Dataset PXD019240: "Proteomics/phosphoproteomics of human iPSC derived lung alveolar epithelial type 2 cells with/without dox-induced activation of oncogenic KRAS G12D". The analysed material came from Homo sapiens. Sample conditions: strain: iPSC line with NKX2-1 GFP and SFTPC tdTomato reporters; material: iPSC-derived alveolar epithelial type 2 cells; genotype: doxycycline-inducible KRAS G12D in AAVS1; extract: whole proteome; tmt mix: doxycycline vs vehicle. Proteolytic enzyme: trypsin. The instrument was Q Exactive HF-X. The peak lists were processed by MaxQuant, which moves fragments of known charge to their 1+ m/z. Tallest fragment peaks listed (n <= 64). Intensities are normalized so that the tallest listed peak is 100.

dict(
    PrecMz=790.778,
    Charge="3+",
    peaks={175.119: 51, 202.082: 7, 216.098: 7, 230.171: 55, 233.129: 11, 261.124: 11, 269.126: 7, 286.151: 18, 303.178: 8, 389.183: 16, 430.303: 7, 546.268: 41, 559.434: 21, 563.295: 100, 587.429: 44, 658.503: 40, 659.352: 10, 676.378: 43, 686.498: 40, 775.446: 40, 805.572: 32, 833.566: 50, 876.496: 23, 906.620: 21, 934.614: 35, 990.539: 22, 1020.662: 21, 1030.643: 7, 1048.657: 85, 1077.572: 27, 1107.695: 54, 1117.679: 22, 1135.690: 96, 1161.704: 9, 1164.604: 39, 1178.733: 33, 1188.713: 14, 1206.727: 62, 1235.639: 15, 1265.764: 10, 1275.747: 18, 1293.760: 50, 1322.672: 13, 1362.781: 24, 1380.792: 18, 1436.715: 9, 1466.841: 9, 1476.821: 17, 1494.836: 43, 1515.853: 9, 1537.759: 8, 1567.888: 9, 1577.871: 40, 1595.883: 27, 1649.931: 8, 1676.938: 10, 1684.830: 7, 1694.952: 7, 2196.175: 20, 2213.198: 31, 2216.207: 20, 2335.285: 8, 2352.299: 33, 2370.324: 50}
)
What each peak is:
175.12  y1
202.08  int(NS)
216.10  int(TN)
230.17  whole tag
233.13  int(PY-CO)
261.12  int(PY)
286.15  y2-NH3
303.18  y2
389.18  int(PYQ)
546.27  y4-NH3
559.43  a1
563.30  y4
587.43  b1
658.50  a2
659.35  y5-NH3
676.38  y5
686.50  b2
775.45  y6
805.57  a3
833.57  b3
876.50  y7
906.62  a4
934.61  b4
990.54  y8
1020.66  a5
1030.64  b5-H2O
1048.66  b5
1077.57  y9
1107.70  a6
1117.68  b6-H2O
1135.69  b6
1164.60  y10
1178.73  a7
1188.71  b7-H2O
1206.73  b7
1235.64  y11
1265.76  a8
1275.75  b8-H2O
1293.76  b8
1322.67  y12
1362.78  b9-H2O
1380.79  b9
1436.72  y13
1466.84  a10
1476.82  b10-H2O
1494.84  b10
1537.76  y14
1567.89  a11
1577.87  b11-H2O
1595.88  b11
1676.94  b12-H2O
1684.83  y15
1694.95  b12
2370.32  parent
Peptide candidates: {"[TMT6plex]-K[TMT6plex]VFTNSASSNTVLPYQR": 0.99}
Matched intensity: 91%; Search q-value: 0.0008; Organism: Homo sapiens; Neutral mass: 2369.312 Da; Stretches of unproven order: P14-Y15